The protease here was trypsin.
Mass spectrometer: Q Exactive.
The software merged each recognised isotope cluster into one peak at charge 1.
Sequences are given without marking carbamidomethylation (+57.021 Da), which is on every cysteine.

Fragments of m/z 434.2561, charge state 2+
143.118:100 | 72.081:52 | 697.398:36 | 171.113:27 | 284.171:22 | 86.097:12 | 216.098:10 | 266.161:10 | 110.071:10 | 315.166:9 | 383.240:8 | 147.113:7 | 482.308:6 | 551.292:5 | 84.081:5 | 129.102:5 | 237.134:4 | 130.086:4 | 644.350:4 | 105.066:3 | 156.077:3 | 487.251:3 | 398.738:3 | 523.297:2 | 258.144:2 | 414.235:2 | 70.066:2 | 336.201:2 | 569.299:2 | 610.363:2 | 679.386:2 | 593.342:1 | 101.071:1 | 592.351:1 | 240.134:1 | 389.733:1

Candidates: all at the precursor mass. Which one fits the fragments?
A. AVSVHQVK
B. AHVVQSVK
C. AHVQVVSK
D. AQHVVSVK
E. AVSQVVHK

Selected: E, AVSQVVHK. Matching the b and y ions to the spectrum gives 6 for A, 2 for B, 2 for C, 2 for D and 9 for E.

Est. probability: 99%
Assigned peaks: 72.081 [immonium V] | 84.081 [immonium K-NH3] | 101.071 [immonium Q] | 110.071 [immonium H] | 129.102 [y1-H2O] | 130.086 [y1-NH3] | 143.118 [a2] | 147.113 [y1] | 171.113 [b2] | 216.098 [int. SQ] | 237.134 [int. VH] | 240.134 [b3-H2O] | 258.144 [b3] | 266.161 [y2-H2O] | 284.171 [y2] | 315.166 [int. VSQ] | 336.201 [int. VVH] | 383.240 [y3] | 389.733 [y7-H2O 2+] | 398.738 [y7 2+] | 414.235 [int. VSQV] | 482.308 [y4] | 593.342 [y5-NH3] | 610.363 [y5] | 679.386 [y6-H2O] | 697.398 [y6]